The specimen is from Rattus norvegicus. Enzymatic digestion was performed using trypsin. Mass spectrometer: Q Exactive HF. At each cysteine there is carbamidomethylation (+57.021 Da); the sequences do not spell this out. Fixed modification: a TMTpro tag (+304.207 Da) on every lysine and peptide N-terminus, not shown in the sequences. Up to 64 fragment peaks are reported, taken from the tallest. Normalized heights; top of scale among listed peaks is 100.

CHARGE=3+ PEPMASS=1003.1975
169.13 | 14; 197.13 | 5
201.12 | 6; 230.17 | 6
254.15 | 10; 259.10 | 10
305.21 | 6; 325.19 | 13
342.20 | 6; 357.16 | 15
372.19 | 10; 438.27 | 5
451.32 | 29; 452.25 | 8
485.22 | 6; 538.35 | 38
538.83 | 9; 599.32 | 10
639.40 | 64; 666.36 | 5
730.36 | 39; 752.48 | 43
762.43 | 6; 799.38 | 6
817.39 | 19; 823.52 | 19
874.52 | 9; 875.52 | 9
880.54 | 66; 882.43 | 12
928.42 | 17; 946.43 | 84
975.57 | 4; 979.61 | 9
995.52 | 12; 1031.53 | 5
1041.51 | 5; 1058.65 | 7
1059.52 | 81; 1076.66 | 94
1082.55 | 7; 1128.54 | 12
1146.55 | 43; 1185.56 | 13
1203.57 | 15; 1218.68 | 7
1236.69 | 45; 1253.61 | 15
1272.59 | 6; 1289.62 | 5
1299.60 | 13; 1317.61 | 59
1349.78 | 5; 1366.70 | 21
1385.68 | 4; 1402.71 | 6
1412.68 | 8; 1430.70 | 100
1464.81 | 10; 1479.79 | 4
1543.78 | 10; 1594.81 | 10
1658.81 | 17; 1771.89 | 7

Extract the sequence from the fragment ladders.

The precursor is at m/z 1003.1975, its charge is 3+, and its neutral mass is 3006.571 Da.

y series, reading in from the C-terminus, initial value water plus a proton (19.018):
y1 451.32: +432.30 = K(+304.21)
y2 538.35: +87.03 = S
y3 639.40: +101.05 = T
y4 752.48: +113.08 = L/I
y5 823.52: +71.04 = A
y6 880.54: +57.02 = G
y7 979.61: +99.07 = V
y8 1076.66: +97.05 = P
y9 1236.69: +160.03 = C(+57.02)
y10 1349.78: +113.09 = L/I
y11 1464.81: +115.03 = D
Last y -> MH+ (whole peptide): 1542.77 = a gap, not read here

b series, read from the N-terminus, beginning at a proton (1.007):
b1 452.25: +451.24 = M(+15.99) with the terminal +304.21
b2 599.32: +147.07 = F
b3 730.36: +131.04 = M
b4 817.39: +87.03 = S
b5 946.43: +129.04 = E
b6 1059.52: +113.09 = L/I
b7 1146.55: +87.03 = S
b8 1203.57: +57.02 = G
b9 1317.61: +114.04 = N
b10 1430.70: +113.09 = L/I
b11 1543.78: +113.08 = L/I
b12 1658.81: +115.03 = D
b13 1771.89: +113.08 = L/I

The peptide in the match is M(+15.99)FMSELSGNIIDICPVGALTSK, at 3006.573 Da by calculation. The ladders do not distinguish L from I.

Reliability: good
Ion assignments: PV-CO internal 169.13; PV internal 197.13; LS internal 201.12; PVG internal 254.15; SGN internal 259.10; intact tag 305.21; PVGA internal 325.19; IID internal 342.20; CPV internal 357.16; LSGN internal 372.19; PVGAL internal 438.27; y1 451.32; b1 452.25; y2 538.35; y8 2+ 538.83; b2 599.32; y3 639.40; b3-CH4SO 666.36; b3 730.36; y4 752.48; b4-H2O 799.38; b4 817.39; y5 823.52; y6 880.54; b5-CH4SO 882.43; b5-H2O 928.42; b5 946.43; y7 979.61; b6-CH4SO 995.52; a6 1031.53; b6-H2O 1041.51; y8-H2O 1058.65; b6 1059.52; y8 1076.66; b7-CH4SO 1082.55; b7-H2O 1128.54; b7 1146.55; b8-H2O 1185.56; b8 1203.57; y9-H2O 1218.68; y9 1236.69; b9-CH4SO 1253.61; a9 1289.62; b9-H2O 1299.60; b9 1317.61; y10 1349.78; b10-CH4SO 1366.70; a10 1402.71; b10-H2O 1412.68; b10 1430.70; y11 1464.81; b11-CH4SO 1479.79; b11 1543.78; b12-CH4SO 1594.81; b12 1658.81; b13 1771.89